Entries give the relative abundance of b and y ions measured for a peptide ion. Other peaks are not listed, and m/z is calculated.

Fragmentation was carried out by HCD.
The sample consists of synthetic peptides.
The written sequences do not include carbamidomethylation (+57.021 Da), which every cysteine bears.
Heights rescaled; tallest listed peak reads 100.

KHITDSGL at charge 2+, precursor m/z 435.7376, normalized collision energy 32
132.102 100 y1,
189.123 61 y2,
266.161 35 b2,
276.155 15 y3,
341.680 4 b6^2,
370.190 2 b7^2,
379.245 33 b3,
391.182 3 y4,
480.293 9 b4,
492.230 5 y5,
595.320 14 b5,
605.314 3 y6,
682.352 14 b6,
739.373 51 b7

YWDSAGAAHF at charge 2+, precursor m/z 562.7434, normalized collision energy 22
166.086 8 y1,
303.145 6 y2,
350.150 44 b2,
374.182 3 y3,
445.219 2 y4,
465.177 13 b3,
480.204 3 b9^2,
481.212 6 y9^2,
502.241 18 y5,
552.209 3 b4,
573.278 10 y6,
623.246 4 b5,
660.310 22 y7,
775.337 100 y8,
961.416 11 y9

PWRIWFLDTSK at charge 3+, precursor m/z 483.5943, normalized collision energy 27
147.113 13 y1,
220.624 2 b3^2,
234.145 7 y2,
277.166 2 b4^2,
282.155 2 y5^2,
284.139 3 b2,
335.193 25 y3,
355.690 3 y6^2,
370.206 17 b5^2,
440.240 4 b3,
443.740 15 b6^2,
450.219 17 y4,
500.282 4 b7^2,
553.325 5 b4,
557.795 30 b8^2,
563.304 22 y5,
583.322 16 y9^2,
608.319 5 b9^2,
651.835 1 b10^2,
676.362 100 y10^2,
710.372 17 y6,
739.404 11 b5,
886.472 10 b6,
896.451 3 y7,
999.556 3 b7,
1009.535 1 y8,
1114.583 3 b8

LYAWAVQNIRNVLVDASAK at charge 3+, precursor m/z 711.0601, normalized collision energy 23
277.155 43 b2,
348.192 24 b3,
376.219 2 y4,
491.246 2 y5,
534.271 7 b4,
536.809 3 y10^2,
590.314 7 y6,
593.351 2 y11^2,
605.308 6 b5,
608.335 2 b10^2,
650.373 6 y12^2,
665.357 3 b11^2,
703.398 9 y7,
704.377 6 b6,
714.402 17 y13^2,
714.891 20 b12^2,
763.936 29 y14^2,
771.433 2 b13^2,
799.455 60 y15^2,
832.435 1 b7,
892.494 51 y16^2,
916.510 2 y9,
928.013 100 y17^2,
1009.545 8 y18^2

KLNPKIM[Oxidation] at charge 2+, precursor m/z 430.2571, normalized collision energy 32
166.053 30 y1,
242.186 12 b2,
279.137 29 y2,
347.734 2 b6^2,
356.229 11 b3,
407.232 24 y3,
453.282 30 b4,
504.285 100 y4,
581.377 13 b5,
618.328 50 y5,
694.461 6 b6,
731.412 26 y6